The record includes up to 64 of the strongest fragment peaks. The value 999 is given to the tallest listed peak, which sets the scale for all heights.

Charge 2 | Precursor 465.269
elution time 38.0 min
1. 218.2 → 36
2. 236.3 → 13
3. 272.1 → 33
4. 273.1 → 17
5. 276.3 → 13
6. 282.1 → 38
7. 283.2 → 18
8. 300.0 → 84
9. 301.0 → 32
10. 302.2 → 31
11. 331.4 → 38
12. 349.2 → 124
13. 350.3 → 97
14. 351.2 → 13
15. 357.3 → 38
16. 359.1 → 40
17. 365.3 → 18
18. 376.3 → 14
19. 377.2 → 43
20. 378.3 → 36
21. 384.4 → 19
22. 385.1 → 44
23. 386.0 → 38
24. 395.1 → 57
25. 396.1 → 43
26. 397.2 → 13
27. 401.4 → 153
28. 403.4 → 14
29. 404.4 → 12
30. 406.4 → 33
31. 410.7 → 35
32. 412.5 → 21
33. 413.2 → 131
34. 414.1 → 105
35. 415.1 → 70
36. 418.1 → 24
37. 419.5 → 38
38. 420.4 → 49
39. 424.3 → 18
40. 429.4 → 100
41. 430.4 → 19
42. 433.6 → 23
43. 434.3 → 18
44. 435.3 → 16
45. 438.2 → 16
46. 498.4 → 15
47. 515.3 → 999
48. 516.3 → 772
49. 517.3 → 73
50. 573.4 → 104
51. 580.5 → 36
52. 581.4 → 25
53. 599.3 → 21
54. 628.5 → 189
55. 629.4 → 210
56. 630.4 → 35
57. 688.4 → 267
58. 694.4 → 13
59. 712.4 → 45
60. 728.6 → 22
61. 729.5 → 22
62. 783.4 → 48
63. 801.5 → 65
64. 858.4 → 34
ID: GELLE[Carbamidomethyl]AIK
Match probability: 40%
Observed mass: 928.523 Da
Peak identities:
272.1,a3+
282.1,b3-H2O+
300.0,b3+
331.4,y3+
413.2,b4+
599.3,b5+
783.4,b7+

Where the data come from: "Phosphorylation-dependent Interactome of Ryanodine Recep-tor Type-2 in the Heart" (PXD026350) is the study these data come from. Species: Mus musculus. Recorded for this sample: material: heart ventricle lysate; treatment: no antibody (beads only). Protein digestion was performed with trypsin. Fragmentation: CID; instrument: LTQ Orbitrap Discovery. Fragment m/z values are accurate only to about 0.5.